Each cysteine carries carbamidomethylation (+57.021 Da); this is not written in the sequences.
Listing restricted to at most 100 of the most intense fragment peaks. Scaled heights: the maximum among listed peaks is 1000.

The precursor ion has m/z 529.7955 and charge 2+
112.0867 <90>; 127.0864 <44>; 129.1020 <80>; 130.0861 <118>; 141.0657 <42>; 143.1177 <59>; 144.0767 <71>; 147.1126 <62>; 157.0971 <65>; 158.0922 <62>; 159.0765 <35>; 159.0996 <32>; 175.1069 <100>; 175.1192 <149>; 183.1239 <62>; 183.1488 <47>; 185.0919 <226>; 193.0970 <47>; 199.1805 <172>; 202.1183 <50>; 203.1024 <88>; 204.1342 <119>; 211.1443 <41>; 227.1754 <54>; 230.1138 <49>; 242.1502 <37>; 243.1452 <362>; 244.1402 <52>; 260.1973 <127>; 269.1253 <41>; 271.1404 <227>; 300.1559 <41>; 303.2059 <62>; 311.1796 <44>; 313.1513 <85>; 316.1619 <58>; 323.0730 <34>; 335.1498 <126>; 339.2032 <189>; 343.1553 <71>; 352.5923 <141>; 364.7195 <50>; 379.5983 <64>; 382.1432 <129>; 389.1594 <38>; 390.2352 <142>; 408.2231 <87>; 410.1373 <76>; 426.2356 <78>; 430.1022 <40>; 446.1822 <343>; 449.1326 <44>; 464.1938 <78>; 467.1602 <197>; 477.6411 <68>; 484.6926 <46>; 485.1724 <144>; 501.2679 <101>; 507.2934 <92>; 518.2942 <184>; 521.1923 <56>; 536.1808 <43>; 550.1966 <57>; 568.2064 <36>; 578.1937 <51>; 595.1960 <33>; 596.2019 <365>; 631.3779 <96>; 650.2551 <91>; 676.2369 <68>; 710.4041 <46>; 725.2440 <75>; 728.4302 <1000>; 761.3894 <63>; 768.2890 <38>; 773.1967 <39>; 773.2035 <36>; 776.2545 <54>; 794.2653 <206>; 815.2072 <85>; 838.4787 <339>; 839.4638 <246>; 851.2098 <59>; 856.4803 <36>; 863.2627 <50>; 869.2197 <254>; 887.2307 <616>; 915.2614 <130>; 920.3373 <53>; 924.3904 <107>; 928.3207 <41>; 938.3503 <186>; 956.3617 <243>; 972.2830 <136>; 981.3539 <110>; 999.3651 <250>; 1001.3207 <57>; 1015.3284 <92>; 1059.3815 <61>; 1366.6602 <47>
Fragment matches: 147.11 y1 +K, 204.13 y2 +G, 303.21 y3 +V, 390.24 y4 +S, 518.29 y5 +Q, 631.38 y6 +I, 728.43 y7 +P, 364.72 y7^2+, 203.10 b2 +TT, 129.10 y1-H2O, 130.09 y1-NH3, 501.27 y5-NH3, 838.48 y8-H2O, 839.46 y8-NH3, 185.09 b2-H2O, 313.15 b3-H2O, 175.11 a2, 339.20 QPI internal, 426.24 PIQS internal
Hits:
1) TTQPIQSVGK, 99%
Modified residues: none | Mass error: -0.3 ppm | Share of listed intensity explained: 30% | Bonds covered: 8 of 9

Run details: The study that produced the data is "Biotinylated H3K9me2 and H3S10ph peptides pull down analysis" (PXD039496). Organism of origin: Mus musculus. Recorded for this sample: strain: EGFP-SSC cell line; material: spermatogonial stem cell lysate; treatment: H3S10ph peptide bait; time: 48 h differentiation co-culture; extract: biotin-streptavidin peptide pull-down, on-bead digest. Digestion enzyme: trypsin. The experiment used Orbitrap Fusion Lumos as its mass spectrometer. Multiply charged fragments may be listed at their singly charged m/z, since the data were charge-deconvoluted.